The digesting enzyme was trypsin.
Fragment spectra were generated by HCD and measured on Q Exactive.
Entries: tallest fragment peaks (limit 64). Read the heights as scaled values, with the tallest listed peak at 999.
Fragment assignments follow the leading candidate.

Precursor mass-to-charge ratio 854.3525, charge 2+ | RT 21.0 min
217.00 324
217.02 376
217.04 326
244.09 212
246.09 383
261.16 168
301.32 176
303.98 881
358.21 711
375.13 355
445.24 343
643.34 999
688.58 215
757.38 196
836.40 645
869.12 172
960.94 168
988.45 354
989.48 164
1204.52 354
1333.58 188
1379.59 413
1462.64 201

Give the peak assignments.
244.09  internal NE
246.09  b2
261.16  y2
358.21  y3
375.13  b3
445.24  y4
643.34  y6
757.38  y7
988.45  y9
1204.52  y11
1333.58  y12

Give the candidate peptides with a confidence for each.
MNEESEC(+57.02)ANPTSPNK, probability 99%

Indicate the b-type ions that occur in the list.
b2 and b3.

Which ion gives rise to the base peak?
m/z 643.34 corresponds to y6, i.e. the last 6 residues (PTSPNK), charge 1+.